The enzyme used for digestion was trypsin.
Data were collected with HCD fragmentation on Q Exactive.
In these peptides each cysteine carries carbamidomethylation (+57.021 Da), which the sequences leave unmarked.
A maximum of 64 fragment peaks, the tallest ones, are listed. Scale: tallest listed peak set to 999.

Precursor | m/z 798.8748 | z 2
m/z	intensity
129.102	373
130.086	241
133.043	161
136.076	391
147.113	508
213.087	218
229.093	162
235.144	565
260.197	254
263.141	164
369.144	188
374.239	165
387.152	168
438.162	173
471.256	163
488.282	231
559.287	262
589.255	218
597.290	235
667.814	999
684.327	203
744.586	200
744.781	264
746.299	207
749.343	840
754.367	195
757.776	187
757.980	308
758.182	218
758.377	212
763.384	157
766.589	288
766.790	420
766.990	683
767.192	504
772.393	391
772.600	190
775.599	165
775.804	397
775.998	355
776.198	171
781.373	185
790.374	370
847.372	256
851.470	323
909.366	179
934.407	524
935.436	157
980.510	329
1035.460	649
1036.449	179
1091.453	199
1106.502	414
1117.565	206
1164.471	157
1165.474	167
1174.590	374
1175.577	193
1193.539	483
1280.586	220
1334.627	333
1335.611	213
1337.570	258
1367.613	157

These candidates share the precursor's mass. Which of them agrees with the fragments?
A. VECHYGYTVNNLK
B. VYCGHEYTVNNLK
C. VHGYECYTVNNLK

The answer is B. For the b and y ions, the match counts are 9 for A, 16 for B and 9 for C.

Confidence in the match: 99%
Ions assigned:
147.11,y1
260.20,y2
374.24,y3
488.28,y4
851.47,y7
980.51,y8
1117.57,y9
559.29,y9(2+)
1174.59,y10
1334.63,y11
667.81,y11(2+)
749.34,y12(2+)
263.14,b2
746.30,b6
909.37,b7
1337.57,b11
129.10,y1-H2O
130.09,y1-NH3
471.26,y4-NH3
1091.45,b9-H2O
235.14,a2
790.37,parent-NH3(2+)
133.04,imm. C(cam)
136.08,imm. Y
Likely interfering peptide: ETSSSATSYSSEFSK, charge 2, m/z 799.35; its peaks: y5 597.29, y6 684.33, y9 1035.46, y10 1106.50, y11 1193.54